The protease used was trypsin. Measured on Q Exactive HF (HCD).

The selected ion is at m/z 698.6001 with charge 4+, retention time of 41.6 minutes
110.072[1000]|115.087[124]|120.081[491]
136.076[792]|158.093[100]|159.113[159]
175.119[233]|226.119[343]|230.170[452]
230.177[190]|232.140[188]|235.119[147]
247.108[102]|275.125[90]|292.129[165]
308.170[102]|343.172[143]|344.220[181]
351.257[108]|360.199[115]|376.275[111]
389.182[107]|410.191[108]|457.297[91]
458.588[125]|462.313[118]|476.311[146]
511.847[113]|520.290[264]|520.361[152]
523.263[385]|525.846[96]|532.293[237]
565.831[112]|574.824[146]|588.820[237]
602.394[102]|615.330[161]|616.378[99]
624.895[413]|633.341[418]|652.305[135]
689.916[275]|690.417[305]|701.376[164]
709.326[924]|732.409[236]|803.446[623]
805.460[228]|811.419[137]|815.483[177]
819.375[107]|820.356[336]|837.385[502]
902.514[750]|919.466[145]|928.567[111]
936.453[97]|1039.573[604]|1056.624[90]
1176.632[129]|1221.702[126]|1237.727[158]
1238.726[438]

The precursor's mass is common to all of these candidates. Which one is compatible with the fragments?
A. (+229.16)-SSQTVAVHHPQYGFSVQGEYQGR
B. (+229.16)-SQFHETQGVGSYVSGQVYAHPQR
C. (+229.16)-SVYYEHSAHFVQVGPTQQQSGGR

A, namely (+229.16)-SSQTVAVHHPQYGFSVQGEYQGR. Totals of matched b and y ions: 19 for A, 1 for B and 3 for C.

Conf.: confident
Interpreted peaks:
mz,ion
175.119,y1 +R
232.140,y2 +G
360.199,y3 +Q
523.263,y4 +Y
652.305,y5 +E
709.326,y6 +G
837.385,y7 +Q
936.453,y8 +V
532.293,b3 +(+229.16)-SSQ
633.341,b4 +T
732.409,b5 +V
803.446,b6 +A
902.514,b7 +V
1039.573,b8 +H
520.290,b8²⁺
1176.632,b9 +H
588.820,b9²⁺
701.376,b11²⁺ +PQ
811.419,b13²⁺ +YG
158.093,y1-NH3
343.172,y3-NH3
819.375,y7-H2O
820.356,y7-NH3
410.191,y7-H2O²⁺
615.330,b4-H2O
919.466,b15-H2O²⁺
226.119,int. PQ
235.119,int. HP
275.125,int. HH
292.129,int. QY
308.170,int. AVH
389.182,int. PQY
110.072,H immonium
120.081,F immonium
136.076,Y immonium
230.170,tag ion